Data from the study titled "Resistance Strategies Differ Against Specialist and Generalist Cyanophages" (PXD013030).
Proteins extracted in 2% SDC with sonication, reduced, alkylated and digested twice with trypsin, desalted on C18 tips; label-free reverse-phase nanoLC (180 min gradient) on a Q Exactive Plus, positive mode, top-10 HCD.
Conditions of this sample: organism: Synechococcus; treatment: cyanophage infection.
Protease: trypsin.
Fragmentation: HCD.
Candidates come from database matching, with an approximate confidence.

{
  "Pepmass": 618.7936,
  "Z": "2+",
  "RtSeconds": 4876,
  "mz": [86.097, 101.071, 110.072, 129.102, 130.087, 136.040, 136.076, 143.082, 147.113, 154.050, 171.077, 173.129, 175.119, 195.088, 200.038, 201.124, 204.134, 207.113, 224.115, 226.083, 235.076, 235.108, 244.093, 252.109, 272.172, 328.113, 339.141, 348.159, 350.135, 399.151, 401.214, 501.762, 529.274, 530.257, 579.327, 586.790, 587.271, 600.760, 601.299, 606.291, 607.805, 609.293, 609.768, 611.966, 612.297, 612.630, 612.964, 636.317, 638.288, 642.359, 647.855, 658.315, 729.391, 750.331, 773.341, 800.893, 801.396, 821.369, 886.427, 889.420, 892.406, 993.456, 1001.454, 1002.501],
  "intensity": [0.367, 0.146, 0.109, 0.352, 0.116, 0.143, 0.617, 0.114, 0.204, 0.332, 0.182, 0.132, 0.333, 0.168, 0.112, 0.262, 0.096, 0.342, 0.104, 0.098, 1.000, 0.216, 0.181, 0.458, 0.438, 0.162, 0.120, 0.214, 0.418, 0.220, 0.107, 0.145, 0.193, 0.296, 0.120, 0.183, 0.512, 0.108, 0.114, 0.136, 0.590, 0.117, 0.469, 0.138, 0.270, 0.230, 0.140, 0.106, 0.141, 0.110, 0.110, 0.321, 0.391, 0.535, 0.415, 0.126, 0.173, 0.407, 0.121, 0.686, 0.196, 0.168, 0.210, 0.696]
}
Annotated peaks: {"y1": 175.119, "y2": 272.172, "y3": 401.214, "y4": 529.274, "y5": 642.359, "y6": 729.391, "y7": 889.420, "y8": 1002.501, "y8++": 501.762, "b2": 235.076, "b3": 348.159, "b2-CH4SO": 171.077, "parent-CH4SO++": 586.790, "Imm-L/I": 86.097, "Imm-Q": 101.071}
Best match: SM[+15.9949]IC[+57.0215]SIQEPR [99%]
Molecular formula: C49H85N15O18S2
Intensity explained: 31%
Cleavages seen: 8 of 9
Observed mass: 1235.573 Da
Peptide ends: one end was not made by the enzyme